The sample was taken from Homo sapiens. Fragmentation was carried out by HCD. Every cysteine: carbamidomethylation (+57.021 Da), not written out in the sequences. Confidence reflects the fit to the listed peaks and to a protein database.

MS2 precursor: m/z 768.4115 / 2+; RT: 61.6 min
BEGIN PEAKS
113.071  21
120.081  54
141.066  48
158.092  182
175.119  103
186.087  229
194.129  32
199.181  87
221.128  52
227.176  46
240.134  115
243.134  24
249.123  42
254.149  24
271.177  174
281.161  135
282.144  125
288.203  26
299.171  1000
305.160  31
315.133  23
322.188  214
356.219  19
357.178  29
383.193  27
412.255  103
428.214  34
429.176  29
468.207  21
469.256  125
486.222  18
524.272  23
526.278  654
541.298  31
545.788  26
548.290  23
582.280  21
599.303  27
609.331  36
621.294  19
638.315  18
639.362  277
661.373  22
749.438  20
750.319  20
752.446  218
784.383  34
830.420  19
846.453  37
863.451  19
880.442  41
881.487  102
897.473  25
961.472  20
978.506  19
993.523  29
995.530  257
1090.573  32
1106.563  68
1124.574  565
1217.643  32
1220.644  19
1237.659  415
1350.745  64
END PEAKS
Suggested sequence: NALIENELLGFFR [0.99]
Chemical formula: C71H110N18O20 | Calculated mass: 1534.8144 Da | Mass error: -3.9 ppm
Marked peaks:
120.081 → imm F
158.092 → a2
175.119 → y1
186.087 → b2
199.181 → int(LI-CO)
227.176 → int(LI)
243.134 → int(IE)
271.177 → a3
281.161 → b3-H2O
282.144 → b3-NH3
299.171 → b3
305.160 → y2-NH3
322.188 → y2
356.219 → int(LIE)
357.178 → int(IEN)
412.255 → b4
469.256 → y3
486.222 → int(IENE)
524.272 → b5-NH3
526.278 → y4
541.298 → b5
638.315 → b6-NH3
639.362 → y5
752.446 → y6
784.383 → b7
880.442 → b8-NH3
881.487 → y7
897.473 → b8
978.506 → y8-NH3
993.523 → b9-NH3
995.530 → y8
1106.563 → y9-H2O
1124.574 → y9
1237.659 → y10
1350.745 → y11